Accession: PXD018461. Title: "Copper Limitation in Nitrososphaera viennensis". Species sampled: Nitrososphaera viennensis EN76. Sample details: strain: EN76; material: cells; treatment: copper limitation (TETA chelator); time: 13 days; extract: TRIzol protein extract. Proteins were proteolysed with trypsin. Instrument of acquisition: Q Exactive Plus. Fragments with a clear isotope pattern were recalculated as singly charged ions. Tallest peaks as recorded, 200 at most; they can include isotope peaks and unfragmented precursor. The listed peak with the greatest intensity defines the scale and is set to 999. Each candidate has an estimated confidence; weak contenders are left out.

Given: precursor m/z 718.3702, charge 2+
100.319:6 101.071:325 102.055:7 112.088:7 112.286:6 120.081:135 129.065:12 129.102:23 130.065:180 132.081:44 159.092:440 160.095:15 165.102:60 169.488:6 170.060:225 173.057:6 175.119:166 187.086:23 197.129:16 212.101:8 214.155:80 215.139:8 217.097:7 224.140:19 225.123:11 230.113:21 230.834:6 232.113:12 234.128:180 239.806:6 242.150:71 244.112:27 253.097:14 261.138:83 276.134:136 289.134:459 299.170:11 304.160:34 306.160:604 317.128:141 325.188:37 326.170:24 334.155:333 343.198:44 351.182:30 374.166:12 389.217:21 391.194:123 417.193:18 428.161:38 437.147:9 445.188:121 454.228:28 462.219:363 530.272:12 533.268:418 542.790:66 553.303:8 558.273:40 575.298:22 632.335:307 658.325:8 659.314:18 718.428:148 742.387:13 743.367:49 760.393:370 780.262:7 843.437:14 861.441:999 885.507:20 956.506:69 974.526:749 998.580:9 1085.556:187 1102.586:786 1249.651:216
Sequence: WFQLTQVAASER (prob. 0.99)
PTMs: none | Chemical formula: C65H98N18O19 | Theoretical neutral mass: 1434.7256 Da | Matched intensity: 72% | Bonds covered: 10 of 11 | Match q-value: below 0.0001 | Protein's organism: Nitrososphaera viennensis | Neutral mass: 1434.726 Da | Order taken from the database: none
Ion assignments:
175.119 → y1+
304.160 → y2+
391.194 → y3+
533.268 → y5+
632.335 → y6+
760.393 → y7+
861.441 → y8+
1102.586 → y10+
1249.651 → y11+
334.155 → b2+
462.219 → b3+
575.298 → b4+
374.166 → y3-NH3+
742.387 → y7-H2O+
743.367 → y7-NH3+
843.437 → y8-H2O+
1085.556 → y10-NH3+
542.790 → y10-H2O++
445.188 → b3-NH3+
558.273 → b4-NH3+
659.314 → b5-NH3+
956.506 → b8-H2O+
306.160 → a2+
197.129 → LT-H2O internal
212.101 → TQ-H2O internal
214.155 → QL-CO internal
215.139 → LT internal
230.113 → TQ internal
242.150 → QL internal
276.134 → FQ internal
299.170 → QVA internal
325.188 → QLT-H2O internal
343.198 → QLT internal
389.217 → FQL internal
101.071 → immonium Q
102.055 → immonium E
112.088 → immonium R-NH3
120.081 → immonium F
159.092 → immonium W
160.095 → immonium W iso1